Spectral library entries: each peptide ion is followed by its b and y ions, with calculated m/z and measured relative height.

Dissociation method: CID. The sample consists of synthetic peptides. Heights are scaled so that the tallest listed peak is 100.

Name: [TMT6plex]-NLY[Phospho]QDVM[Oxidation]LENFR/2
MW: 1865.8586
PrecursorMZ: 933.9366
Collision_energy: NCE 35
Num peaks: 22
322.187 5 y2
344.213 17 b1
436.230 25 y3
457.297 13 b2
565.273 14 y4
678.357 22 y5
700.327 16 b3
762.334 7 y11 2+
825.392 15 y6
828.385 15 b4
924.461 98 y7
943.412 100 b5
1039.488 6 y8
1042.481 35 b6
1167.546 8 y9
1189.516 14 b7
1302.600 9 b8
1410.576 10 y10
1431.643 18 b9
1523.660 10 y11
1545.686 5 b10
1692.754 6 b11

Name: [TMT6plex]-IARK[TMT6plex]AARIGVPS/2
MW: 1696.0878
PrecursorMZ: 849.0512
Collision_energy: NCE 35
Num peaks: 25
302.171 2 y3
343.254 9 b1
359.193 4 y4
414.291 6 b2
472.277 4 y5
535.366 9 b6 2+
564.359 4 y9 2+
570.393 9 b3
613.417 30 b7 2+
628.378 30 y6
642.409 4 y10 2+
669.959 13 b8 2+
677.928 17 y11 2+
698.469 66 b9 2+
699.415 25 y7
748.003 100 b10 2+
770.452 55 y8
796.530 77 b11 2+
927.650 6 b4
998.688 6 b5
1069.725 4 b6
1127.710 21 y9
1283.811 2 y10
1338.910 6 b8
1354.848 2 y11

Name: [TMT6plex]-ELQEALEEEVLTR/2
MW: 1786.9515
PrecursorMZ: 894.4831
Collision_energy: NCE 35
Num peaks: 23
276.167 5 y2
359.213 78 b1
389.251 8 y3
472.297 50 b2
488.319 55 y4
600.355 67 b3
617.362 45 y5
729.398 100 b4
746.404 50 y6
800.435 76 b5
875.447 30 y7
913.519 48 b6
988.531 25 y8
1042.562 54 b7
1059.568 54 y9
1171.604 42 b8
1188.611 23 y10
1300.647 57 b9
1316.669 15 y11
1399.715 11 b10
1429.753 17 y12
1512.799 4 b11
1613.847 6 b12

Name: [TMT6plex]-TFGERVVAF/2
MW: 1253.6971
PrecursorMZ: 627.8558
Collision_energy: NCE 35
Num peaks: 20
237.123 8 y2
331.218 19 b1
336.192 1 y3
389.216 3 y7 2+
410.729 62 b5 2+
435.260 1 y4
460.264 26 b6 2+
478.286 16 b2
509.798 79 b7 2+
535.308 15 b3
545.316 100 b8 2+
591.361 44 y5
664.350 46 b4
720.404 4 y6
777.425 27 y7
820.451 5 b5
919.520 3 b6
924.494 58 y8
1018.588 8 b7
1089.625 5 b8

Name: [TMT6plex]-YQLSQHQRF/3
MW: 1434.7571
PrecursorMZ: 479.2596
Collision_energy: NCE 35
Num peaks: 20
166.086 12 y1
225.627 4 y3 2+
294.156 46 y4 2+
322.187 18 y2
358.185 12 y5 2+
393.234 14 b1
401.701 24 y6 2+
450.246 100 y3
458.243 80 y7 2+
493.766 14 b6 2+
521.292 66 b2
522.273 22 y8 2+
557.796 22 b7 2+
587.305 88 y4
634.376 50 b3
635.846 36 b8 2+
715.363 26 y5
721.408 18 b4
802.395 30 y6
849.467 26 b5

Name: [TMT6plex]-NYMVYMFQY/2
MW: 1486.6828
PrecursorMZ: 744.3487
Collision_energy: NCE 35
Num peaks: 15
310.140 16 y2
344.213 3 b1
457.208 20 y3
507.276 8 b2
588.249 18 y4
638.317 19 b3
737.385 33 b4
751.312 6 y5
850.380 5 y6
900.449 54 b5
981.421 3 y7
1031.489 100 b6
1144.484 1 y8
1178.558 35 b7
1306.616 3 b8

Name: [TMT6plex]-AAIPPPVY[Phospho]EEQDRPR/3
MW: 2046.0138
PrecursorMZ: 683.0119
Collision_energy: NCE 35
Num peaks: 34
214.640 14 y3 2+
272.172 14 y2
301.207 10 b1
336.183 8 y5 2+
372.244 36 b2
400.704 14 y6 2+
428.273 17 y3
465.225 14 y7 2+
485.328 100 b3
543.300 3 y4
582.381 9 b4
586.740 7 y8 2+
636.274 4 y9 2+
671.358 16 y5
684.801 2 y10 2+
733.327 42 y11 2+
776.487 1 b6
781.854 63 y12 2+
800.401 2 y6
838.396 5 y13 2+
873.914 3 y14 2+
875.555 7 b7
888.432 27 b13 2+
929.444 3 y7
936.958 8 b14 2+
1118.585 5 b8
1172.473 9 y8
1247.627 2 b9
1271.542 5 y9
1368.594 11 y10
1376.670 2 b10
1465.647 5 y11
1562.700 1 y12
1619.756 9 b12